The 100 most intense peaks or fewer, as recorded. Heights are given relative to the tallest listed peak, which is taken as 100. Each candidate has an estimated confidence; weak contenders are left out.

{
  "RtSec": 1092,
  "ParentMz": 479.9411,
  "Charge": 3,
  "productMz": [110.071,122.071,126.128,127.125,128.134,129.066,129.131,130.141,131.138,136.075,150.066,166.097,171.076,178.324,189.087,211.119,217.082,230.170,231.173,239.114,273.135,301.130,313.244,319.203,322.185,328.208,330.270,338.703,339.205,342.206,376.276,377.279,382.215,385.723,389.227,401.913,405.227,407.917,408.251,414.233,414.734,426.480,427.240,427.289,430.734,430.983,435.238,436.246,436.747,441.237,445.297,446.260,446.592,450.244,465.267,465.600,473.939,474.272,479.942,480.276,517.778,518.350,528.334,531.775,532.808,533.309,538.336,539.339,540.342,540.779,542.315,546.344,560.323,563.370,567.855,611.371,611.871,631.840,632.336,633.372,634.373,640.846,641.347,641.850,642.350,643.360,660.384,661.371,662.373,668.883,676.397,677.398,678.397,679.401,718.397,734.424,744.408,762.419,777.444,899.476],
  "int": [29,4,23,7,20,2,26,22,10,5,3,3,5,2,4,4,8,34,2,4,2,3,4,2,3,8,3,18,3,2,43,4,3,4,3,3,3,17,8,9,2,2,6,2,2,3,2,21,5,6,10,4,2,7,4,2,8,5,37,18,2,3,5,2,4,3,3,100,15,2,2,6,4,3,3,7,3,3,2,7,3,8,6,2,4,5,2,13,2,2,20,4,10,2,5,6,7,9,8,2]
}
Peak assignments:
y1 +K[TMT6plex]	376.276
y2 +Y	539.339
y3 +H	676.397
y3²⁺	338.703
y4 +T	777.444
y4²⁺	389.227
y5²⁺ +K[TMT6plex]	567.855
y6²⁺ +S	611.371
y6³⁺	407.917
y7²⁺ +D	668.883
y7³⁺	446.260
b2 +TD	217.082
b4 +SK[TMT6plex]	661.371
b5 +T	762.419
b6 +H	899.476
b6²⁺	450.244
b7²⁺ +Y	531.775
b4-H2O	643.360
b4-H2O²⁺	322.185
b5-H2O	744.408
b6-H2O²⁺	441.237
a2	189.087
a5	734.424
precursor-H2O³⁺	473.939
precursor³⁺	479.942
TH-CO internal	211.119
TH internal	239.114
HY-CO internal	273.135
HY internal	301.130
SK[TMT6plex]-H2O internal	427.289
SK[TMT6plex] internal	445.297
SK[TMT6plex]T-H2O internal	528.334
DSK[TMT6plex]-H2O internal	542.315
SK[TMT6plex]T internal	546.344
DSK[TMT6plex] internal	560.323
immonium H	110.071
immonium Y	136.075
cleaved tag	230.170
reporter	126.128
reporter	127.125
reporter	128.134
reporter	129.131
reporter	130.141
reporter	131.138
cleaved tag iso1	231.173
y3²⁺ iso1	339.205
y1 iso1	377.279
y6³⁺ iso1	408.251
y7³⁺ iso1	446.592
precursor-H2O³⁺ iso1	474.272
precursor³⁺ iso1	480.276
y2 iso1	540.342
y6²⁺ iso1	611.871
b4 iso1	662.373
y3 iso1	677.398
Possible sequences:
1. TDSK[TMT6plex]THYK[TMT6plex]	0.99
Mods: a TMT 6/10/11-plex tag on K4 and a TMT 6/10/11-plex tag on K8
Theoretical neutral mass: 1436.8029 Da
Mass error: -1.0 ppm
Explained intensity: 77%
Cleavages seen: 7 of 7
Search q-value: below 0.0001
Precursor neutral mass: 1436.801 Da
Order not shown by the fragments: none

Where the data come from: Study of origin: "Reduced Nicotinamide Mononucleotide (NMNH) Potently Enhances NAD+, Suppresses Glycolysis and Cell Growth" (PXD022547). Sample species: Homo sapiens. Sample conditions: material: cultured cells. The protease used was trypsin. Precursors were fragmented using HCD; instrument: Orbitrap Fusion Lumos.